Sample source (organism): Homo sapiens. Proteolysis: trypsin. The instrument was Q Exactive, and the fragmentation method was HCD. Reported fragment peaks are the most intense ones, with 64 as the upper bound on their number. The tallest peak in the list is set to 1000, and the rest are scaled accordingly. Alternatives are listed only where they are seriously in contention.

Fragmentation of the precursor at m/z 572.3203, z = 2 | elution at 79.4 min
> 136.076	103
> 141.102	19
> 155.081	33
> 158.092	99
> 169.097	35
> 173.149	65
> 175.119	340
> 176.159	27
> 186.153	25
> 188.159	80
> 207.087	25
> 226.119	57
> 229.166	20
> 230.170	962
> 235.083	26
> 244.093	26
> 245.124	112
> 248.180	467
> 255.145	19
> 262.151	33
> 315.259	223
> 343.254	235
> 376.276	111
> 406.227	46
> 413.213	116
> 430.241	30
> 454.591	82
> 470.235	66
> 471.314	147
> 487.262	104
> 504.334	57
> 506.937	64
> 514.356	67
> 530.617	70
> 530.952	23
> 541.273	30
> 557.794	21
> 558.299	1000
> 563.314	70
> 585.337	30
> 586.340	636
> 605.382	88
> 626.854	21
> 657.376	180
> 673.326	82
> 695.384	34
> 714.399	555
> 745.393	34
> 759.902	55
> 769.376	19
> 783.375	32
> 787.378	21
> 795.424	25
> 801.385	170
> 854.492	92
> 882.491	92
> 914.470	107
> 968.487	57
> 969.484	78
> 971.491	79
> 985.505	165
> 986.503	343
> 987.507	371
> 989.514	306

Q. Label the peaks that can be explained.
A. 175.119 = y1 +R | 262.151 = y2 +S | 430.241 = y4 +PA | 487.262 = y5 +G | 558.299 = y6 +A | 673.326 = y7 +D | 801.385 = y8 +Q | 343.254 = b1 +(tmt)-I | 471.314 = b2 +Q | 586.340 = b3 +D | 657.376 = b4 +A | 714.399 = b5 +G | 882.491 = b7 +PA | 158.092 = y1-NH3 | 245.124 = y2-NH3 | 413.213 = y4-NH3 | 470.235 = y5-NH3 | 541.273 = y6-NH3 | 783.375 = y8-H2O | 315.259 = a1 | 854.492 = a7 | 563.314 = parent-H2O++ | 141.102 = int PA-CO | 155.081 = int GP | 169.097 = int PA | 226.119 = int AGP | 244.093 = int QD | 230.170 = intact tag

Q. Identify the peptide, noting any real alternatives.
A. (tmt)-IQDAGPASR
Reliability: 0.99